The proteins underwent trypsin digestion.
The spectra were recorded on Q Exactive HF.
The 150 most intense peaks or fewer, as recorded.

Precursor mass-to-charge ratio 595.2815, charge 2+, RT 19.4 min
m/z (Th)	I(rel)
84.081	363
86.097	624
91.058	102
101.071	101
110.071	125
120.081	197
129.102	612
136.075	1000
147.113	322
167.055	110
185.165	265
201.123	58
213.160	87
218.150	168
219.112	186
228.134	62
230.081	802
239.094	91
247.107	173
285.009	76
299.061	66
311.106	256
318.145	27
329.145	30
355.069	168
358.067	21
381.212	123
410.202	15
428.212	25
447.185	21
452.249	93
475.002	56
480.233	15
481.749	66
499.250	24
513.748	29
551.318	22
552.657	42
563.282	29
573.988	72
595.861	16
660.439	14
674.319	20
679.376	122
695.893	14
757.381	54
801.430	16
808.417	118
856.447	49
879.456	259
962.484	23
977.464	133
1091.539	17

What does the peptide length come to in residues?
11 residues in total.

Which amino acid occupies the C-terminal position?
It is lysine (K).

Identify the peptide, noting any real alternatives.
YM(+15.99)AEGAVAYAK
Posterior probability: 99%

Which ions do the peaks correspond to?
136.075 → imm(Y)
129.102 → y1-H2O
84.081 → imm(K-NH3)
147.113 → y1
879.456 → y9
311.106 → b2
247.107 → b2-CH4SO
218.150 → y2
381.212 → y3
679.376 → y7
808.417 → y8
452.249 → y4
481.749 → y10-CH4SO(2+)
228.134 → internal-GAV
201.123 → y2-NH3
329.145 → internal-AEGA
563.282 → p-CH4SO(2+)
513.748 → y10(2+)
318.145 → b3-CH4SO
551.318 → y5
447.185 → b4-CH4SO

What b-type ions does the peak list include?
b2.

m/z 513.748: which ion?
The identity of the m/z 513.748 peak is y10(2+): the last 10 residues (MAEGAVAYAK), charge 2+.

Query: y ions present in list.
y1, y2, y3, y4, y5, y7, y8, y9 and y10.

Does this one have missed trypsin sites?
The peptide contains none.